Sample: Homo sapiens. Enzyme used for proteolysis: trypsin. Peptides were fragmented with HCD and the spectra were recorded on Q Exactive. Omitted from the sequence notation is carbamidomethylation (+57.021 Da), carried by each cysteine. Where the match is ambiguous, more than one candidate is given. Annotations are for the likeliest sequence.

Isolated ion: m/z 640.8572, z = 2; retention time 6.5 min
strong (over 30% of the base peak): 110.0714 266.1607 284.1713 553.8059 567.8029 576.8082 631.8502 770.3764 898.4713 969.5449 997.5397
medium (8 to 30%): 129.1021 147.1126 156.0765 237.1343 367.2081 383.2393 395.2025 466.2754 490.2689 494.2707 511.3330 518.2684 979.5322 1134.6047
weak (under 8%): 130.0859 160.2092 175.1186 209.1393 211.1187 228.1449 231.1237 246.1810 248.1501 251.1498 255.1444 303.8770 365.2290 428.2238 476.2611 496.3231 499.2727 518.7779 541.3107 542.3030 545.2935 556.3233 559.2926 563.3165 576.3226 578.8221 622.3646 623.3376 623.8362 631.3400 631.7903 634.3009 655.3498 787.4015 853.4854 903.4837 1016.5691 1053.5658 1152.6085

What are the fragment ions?
ion	m/z
imm(H)	110.0714
y1-H2O	129.1021
y1-NH3	130.0859
y1	147.1126
internal-VH-CO	209.1393
b2-NH3	211.1187
b2	228.1449
internal-VH	237.1343
y2-H2O	266.1607
y2	284.1713
y3-H2O	365.2290
y3	383.2393
b4	428.2238
b9-H2O^2	490.2689
b9^2	499.2727
y4	511.3330
y9-NH3^2	518.7779
b5	541.3107
b10-NH3^2	559.2926
b10^2	567.8029
parent-H2O^2	631.8502
b6	655.3498
b7	770.3764
y7	853.4854
b8	898.4713
a9	969.5449
b9-H2O	979.5322
b9	997.5397
y9	1053.5658
b10	1134.6047

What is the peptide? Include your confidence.
ARAELNDKVHK
Conf.: firm, 99%